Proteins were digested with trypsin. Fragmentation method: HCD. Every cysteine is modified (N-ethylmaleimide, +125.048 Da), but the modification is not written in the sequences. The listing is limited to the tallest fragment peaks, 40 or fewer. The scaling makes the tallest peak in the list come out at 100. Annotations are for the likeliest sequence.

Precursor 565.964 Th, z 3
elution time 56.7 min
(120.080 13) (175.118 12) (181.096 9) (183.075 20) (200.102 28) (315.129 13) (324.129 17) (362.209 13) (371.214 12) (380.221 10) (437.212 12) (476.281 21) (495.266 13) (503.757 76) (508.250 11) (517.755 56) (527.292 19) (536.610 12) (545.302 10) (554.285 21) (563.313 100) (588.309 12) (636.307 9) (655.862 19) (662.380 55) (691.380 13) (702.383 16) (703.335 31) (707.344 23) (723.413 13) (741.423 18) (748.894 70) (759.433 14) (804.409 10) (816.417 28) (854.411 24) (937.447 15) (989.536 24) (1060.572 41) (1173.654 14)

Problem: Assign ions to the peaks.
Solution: 175.118 [y1 +R]; 476.281 [y4 +TSL]; 563.313 [y5 +S]; 662.380 [y6 +V]; 759.433 [y7 +P]; 380.221 [y7²⁺]; 989.536 [y9 +FT[-18.0106]]; 1060.572 [y10 +A]; 1173.654 [y11 +L]; 655.862 [y12²⁺ +H]; 691.380 [y13²⁺ +A]; 748.894 [y14²⁺ +D]; 200.102 [b2 +AQ]; 315.129 [b3 +D]; 636.307 [b6 +AHL]; 707.344 [b7 +A]; 854.411 [b8 +F]; 937.447 [b9 +T[-18.0106]]; 517.755 [b10²⁺ +P]; 545.302 [y5-H2O]; 741.423 [y7-H2O]; 371.214 [y7-H2O²⁺]; 804.409 [y15-NH3²⁺]; 183.075 [b2-NH3]; 181.096 [internal T[-18.0106]P]; 324.129 [internal DAH]; 437.212 [internal DAHL]; 120.080 [imm. F]

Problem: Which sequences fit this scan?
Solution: AQDAHLAFT[-18.0106]PVSTSLR, 0.90

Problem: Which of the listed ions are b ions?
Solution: b2, b3, b6, b7, b8, b9 and b10.

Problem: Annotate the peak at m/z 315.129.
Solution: The m/z 315.129 peak is b3, meaning the first 3 residues (AQD), charge 1+.

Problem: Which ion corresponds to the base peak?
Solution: The peak at m/z 563.313 is assigned to y5, which represents the last 5 residues (STSLR), charge 1+.